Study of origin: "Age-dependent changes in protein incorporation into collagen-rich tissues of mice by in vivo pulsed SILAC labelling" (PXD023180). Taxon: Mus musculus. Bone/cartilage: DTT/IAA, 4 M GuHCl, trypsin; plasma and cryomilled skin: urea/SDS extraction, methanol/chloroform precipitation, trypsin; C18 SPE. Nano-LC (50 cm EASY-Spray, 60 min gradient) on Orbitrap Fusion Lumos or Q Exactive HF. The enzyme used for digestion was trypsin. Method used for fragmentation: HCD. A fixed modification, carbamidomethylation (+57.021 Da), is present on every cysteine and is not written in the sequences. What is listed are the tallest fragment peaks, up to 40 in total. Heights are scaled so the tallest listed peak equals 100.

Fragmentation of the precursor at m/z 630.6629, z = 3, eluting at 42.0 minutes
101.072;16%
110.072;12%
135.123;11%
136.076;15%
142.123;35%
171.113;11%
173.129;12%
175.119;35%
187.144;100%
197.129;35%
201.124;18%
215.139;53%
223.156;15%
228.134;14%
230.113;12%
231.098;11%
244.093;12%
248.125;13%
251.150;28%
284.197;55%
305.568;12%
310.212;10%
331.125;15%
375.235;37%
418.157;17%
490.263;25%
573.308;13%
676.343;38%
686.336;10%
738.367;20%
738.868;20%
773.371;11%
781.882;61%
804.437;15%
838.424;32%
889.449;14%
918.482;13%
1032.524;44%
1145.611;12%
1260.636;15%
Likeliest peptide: ITLSSQDINNKWDTVR (prob. 0.99)
Formula: C81H132N24O28; Theoretical neutral mass: 1888.9643 Da; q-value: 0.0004; Protein: Alpha-actinin-3 (Actn3, O88990); Location: 606-621; Organism: Mus musculus; Precursor neutral mass: 1888.967 Da; Residues whose order the peaks leave open: I1-T2, S5-Q6, T14-V15
Identified fragments:
y1: 175.119
y3: 375.235
y4: 490.263
y5: 676.343
y6: 804.437
y7: 918.482
y8: 1032.524
y9: 1145.611
y9^2: 573.308
y10: 1260.636
y12^2: 738.367
y13^2: 781.882
y14^2: 838.424
b2: 215.139
y11-17^2: 686.336
y13-17^2: 773.371
b2-18: 197.129
b3-18: 310.212
a2: 187.144
int LS-28: 173.129
int LS: 201.124
int IN: 228.134
int QD: 244.093
int SQD: 331.125
int SSQD: 418.157
imm(Q): 101.072
y12^2 iso1: 738.868